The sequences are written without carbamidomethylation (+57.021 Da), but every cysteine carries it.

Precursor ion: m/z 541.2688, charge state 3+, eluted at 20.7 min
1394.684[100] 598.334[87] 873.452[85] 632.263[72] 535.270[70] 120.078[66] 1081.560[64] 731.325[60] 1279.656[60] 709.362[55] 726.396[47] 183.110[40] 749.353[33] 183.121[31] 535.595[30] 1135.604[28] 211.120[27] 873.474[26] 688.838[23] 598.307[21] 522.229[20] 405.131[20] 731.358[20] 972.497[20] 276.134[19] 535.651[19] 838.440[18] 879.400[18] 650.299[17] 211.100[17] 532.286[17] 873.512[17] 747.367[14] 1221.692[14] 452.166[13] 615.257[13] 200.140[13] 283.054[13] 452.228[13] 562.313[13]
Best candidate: QVDGSYVFQGGSIHK 99%
PTMs: none; Theoretical neutral mass: 1620.7896 Da; Matched intensity: 62%; Bond coverage: 7 of 14; Species: Opisthorchis viverrini; Observed mass: 1620.785 Da; Residues the ladder does not order: G4-S5, Y6-V7, G10-K15
Labelled peaks:
y6: 598.334
y7: 726.396
y8: 873.452
y10: 1135.604
y12: 1279.656
y13: 1394.684
y14^2+: 747.367
b7: 749.353
y7-NH3: 709.362
y13-H2O^2+: 688.838
b6-H2O: 632.263
b7-H2O: 731.358
b8-NH3: 879.400
a2: 200.140
p-H2O^3+: 535.270
p-NH3^3+: 535.595
internal FQ: 276.134
imm(F): 120.078

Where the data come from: Organism(s): Opisthorchis viverrini. Experimental condition: material: 120k extracellular vesicles from adult worm excretory/secretory products; medium: RPMI 1640 with 1% glucose; extract: intravesicular cargo proteins (sonication release); fraction: gel slice 5. The peptides result from digestion with trypsin. What were the spectra measured on? TripleTOF 6600.